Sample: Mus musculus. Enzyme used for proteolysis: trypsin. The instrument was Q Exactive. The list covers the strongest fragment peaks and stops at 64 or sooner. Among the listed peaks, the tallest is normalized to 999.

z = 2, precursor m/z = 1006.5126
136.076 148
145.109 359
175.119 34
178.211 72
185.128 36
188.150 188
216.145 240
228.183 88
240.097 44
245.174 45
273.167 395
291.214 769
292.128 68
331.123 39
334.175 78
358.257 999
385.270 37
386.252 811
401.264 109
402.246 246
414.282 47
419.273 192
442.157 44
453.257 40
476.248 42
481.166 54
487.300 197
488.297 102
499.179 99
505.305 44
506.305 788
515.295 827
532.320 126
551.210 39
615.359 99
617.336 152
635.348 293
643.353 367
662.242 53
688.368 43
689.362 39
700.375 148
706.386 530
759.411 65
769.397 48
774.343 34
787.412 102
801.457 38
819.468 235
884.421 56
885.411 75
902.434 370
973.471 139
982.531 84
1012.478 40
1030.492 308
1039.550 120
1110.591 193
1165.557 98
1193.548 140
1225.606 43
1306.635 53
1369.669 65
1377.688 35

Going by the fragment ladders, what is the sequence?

Converting the precursor at m/z 1006.5126 (2+) to neutral mass gives 2011.011 Da.

We read the y series from the C-terminus, starting from water plus a proton (19.018):
y1 291.214: +272.196 = K(+144.10)
y2 419.273: +128.059 = Q
y3 506.305: +87.032 = S
y4 635.348: +129.043 = E
y5 706.386: +71.038 = A
y6 819.468: +113.082 = L/I
y7 982.531: +163.063 = Y
y8 1039.550: +57.019 = G
y9 1110.591: +71.041 = A
y? 1369.669: +259.078 = residues left unassigned
Remainder from the last y ion to MH+: 642.35 = residues left unassigned

Series: b; read from: N-terminus; start: a proton (1.007):
b1 216.145: +215.138 = A with the terminal +144.10
b2 273.167: +57.022 = G
b3 386.252: +113.085 = L/I
b4 515.295: +129.043 = E
b5 643.353: +128.058 = Q
b6 700.375: +57.022 = G
b7 787.412: +87.037 = S
b8 902.434: +115.022 = D
b9 973.471: +71.037 = A
b10 1030.492: +57.021 = G
b11 1193.548: +163.056 = Y
b12 1306.635: +113.087 = L/I
b13 1377.688: +71.053 = A

With a calculated mass of 2011.010 Da, [+144.1021]-AGLEQGSDAGYLAESQK[+144.1021] is the matched peptide. These steps cannot tell L from I.

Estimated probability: 99%
Marked peaks:
136.076,imm(Y)
145.109,intact tag
185.128,internal LA
188.150,a1
216.145,b1
245.174,a2
273.167,b2
291.214,y1
292.128,internal AGY
331.123,internal GSDA
334.175,internal GYL
358.257,a3
386.252,b3
401.264,y2-18
402.246,y2-17
419.273,y2
487.300,a4
488.297,y3-18
506.305,y3
515.295,b4
615.359,a5
617.336,y4-18
635.348,y4
643.353,b5
688.368,y5-18
689.362,y5-17
700.375,b6
706.386,y5
759.411,a7
769.397,b7-18
787.412,b7
801.457,y6-18
819.468,y6
884.421,b8-18
885.411,b8-17
902.434,b8
973.471,b9
982.531,y7
1012.478,b10-18
1030.492,b10
1039.550,y8
1110.591,y9
1165.557,a11
1193.548,b11
1306.635,b12
1369.669,y12
1377.688,b13